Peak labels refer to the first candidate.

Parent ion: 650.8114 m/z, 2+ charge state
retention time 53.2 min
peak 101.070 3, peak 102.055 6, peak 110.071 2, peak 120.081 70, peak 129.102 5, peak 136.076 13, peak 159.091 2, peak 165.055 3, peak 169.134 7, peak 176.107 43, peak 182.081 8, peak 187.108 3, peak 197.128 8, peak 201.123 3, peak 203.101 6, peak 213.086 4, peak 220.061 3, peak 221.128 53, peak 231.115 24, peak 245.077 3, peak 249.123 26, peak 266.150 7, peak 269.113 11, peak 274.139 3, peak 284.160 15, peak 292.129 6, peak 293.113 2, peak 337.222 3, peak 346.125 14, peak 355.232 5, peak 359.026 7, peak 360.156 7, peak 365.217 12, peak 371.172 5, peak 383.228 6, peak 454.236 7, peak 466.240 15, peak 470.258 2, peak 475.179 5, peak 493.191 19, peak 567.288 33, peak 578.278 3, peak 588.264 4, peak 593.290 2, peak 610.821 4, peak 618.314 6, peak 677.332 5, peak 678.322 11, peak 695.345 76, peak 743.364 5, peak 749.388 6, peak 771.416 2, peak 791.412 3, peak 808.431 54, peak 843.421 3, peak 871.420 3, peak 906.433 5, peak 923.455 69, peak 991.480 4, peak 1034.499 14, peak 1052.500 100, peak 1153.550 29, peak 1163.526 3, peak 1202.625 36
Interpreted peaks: 182.081: y1 | 466.240: y3 | 567.288: y4 | 695.345: y5 | 808.431: y6 | 923.455: y7 | 1052.500: y8 | 1153.550: y9 | 249.123: b2 | 493.191: b4 | 991.480: b8 | 292.129: y2-H2O | 293.113: y2-NH3 | 677.332: y5-H2O | 678.322: y5-NH3 | 906.433: y7-NH3 | 231.115: b2-H2O | 360.156: b3-H2O | 475.179: b4-H2O | 588.264: b5-H2O | 221.128: a2 | 245.077: internal-ED | 346.125: internal-TED | 101.070: imm. Q | 102.055: imm. E | 120.081: imm. F | 136.076: imm. Y
Top candidate: FTEDIQTRQY (prob. 0.99)
Modifications: none
Bond coverage: 9 of 9
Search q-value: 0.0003
Precursor neutral mass: 1299.608 Da

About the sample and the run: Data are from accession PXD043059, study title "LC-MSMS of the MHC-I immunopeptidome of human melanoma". This one is from Homo sapiens. Sample details: extract: MHC class I immunoprecipitated peptides. Enzyme: none (no digestion step). Data were collected on orbitrap.